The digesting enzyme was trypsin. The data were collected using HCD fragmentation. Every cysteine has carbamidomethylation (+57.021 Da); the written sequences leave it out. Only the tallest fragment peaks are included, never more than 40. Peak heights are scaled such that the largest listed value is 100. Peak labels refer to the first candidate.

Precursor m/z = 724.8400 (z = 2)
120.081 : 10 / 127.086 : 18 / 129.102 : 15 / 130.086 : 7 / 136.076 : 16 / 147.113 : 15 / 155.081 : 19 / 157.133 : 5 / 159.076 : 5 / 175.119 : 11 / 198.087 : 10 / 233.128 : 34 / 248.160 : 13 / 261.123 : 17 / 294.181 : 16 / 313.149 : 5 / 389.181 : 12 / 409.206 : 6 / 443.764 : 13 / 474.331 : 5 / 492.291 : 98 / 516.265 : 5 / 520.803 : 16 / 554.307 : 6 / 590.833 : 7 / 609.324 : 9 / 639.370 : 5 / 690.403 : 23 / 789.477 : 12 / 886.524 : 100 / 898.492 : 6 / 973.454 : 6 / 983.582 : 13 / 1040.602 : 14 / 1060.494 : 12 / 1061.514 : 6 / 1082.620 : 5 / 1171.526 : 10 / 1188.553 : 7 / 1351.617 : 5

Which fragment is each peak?
120.081 (Imm-F), 129.102 (y_1-H2O), 130.086 (y_1-NH3), 136.076 (Imm-Y), 147.113 (y_1), 233.128 (a_2), 261.123 (b_2), 294.181 (y_2), 389.181 (b_3), 409.206 (y_3), 609.324 (y_5), 973.454 (y_8), 1060.494 (y_9), 1171.526 (y_10-NH3), 1188.553 (y_10), 1351.617 (y_11)

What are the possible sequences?
PYQSSNYSIDFK (0.90)

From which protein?
Zinc finger protein 90 homolog (ZFP90, Q8TF47), residues 421 to 432.

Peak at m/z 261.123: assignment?
You are looking at b_2 at m/z 261.123, which corresponds to the first 2 residues (PY), charge 1+.

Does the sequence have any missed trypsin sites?
Zero.